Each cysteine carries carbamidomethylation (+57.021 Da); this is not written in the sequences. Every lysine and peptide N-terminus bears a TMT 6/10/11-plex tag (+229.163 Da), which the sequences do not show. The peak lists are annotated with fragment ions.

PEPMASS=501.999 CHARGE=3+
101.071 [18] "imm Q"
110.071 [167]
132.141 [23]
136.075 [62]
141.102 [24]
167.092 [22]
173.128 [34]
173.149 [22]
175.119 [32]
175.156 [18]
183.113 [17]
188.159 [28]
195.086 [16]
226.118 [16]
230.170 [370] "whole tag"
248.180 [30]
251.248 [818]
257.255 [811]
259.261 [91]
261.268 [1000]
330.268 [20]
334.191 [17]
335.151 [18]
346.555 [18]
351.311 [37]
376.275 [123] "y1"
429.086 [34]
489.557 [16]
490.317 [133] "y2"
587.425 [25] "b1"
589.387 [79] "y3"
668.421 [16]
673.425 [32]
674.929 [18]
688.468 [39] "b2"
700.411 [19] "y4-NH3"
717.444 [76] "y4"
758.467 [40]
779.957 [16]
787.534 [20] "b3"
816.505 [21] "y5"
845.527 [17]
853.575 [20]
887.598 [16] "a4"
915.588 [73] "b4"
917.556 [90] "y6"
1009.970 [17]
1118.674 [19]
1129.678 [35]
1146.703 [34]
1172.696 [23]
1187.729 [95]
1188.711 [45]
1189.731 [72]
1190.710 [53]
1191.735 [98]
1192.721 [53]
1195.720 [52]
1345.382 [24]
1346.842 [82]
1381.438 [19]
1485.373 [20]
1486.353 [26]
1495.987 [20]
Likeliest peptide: KTVQVNK (90%)
Mods: only the fixed ones
Theoretical neutral mass: 1502.9753 Da
Matched intensity: 20%
Bonds covered: 6 of 6
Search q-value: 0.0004
Protein match: Calponin-homology (CH) domain-containing protein (MGAL_10B092334B, A0A8B6CEG0)
Order taken from the database: none

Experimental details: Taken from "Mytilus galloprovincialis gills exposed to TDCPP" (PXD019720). Sample: Mytilus galloprovincialis. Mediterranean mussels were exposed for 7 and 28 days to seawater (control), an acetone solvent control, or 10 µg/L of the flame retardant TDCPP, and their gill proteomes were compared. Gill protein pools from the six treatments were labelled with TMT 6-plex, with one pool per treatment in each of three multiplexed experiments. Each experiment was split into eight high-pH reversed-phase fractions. The sample: run type: fraction series; material: gills; mixed conditions: control, solvent control (acetone) and TDCPP 10 µg/L at 7 and 28 days; extract: high pH reversed-phase peptide fraction; fraction: fraction 7. Proteins were digested with trypsin. Measurements were performed with LTQ Orbitrap Elite as the instrument.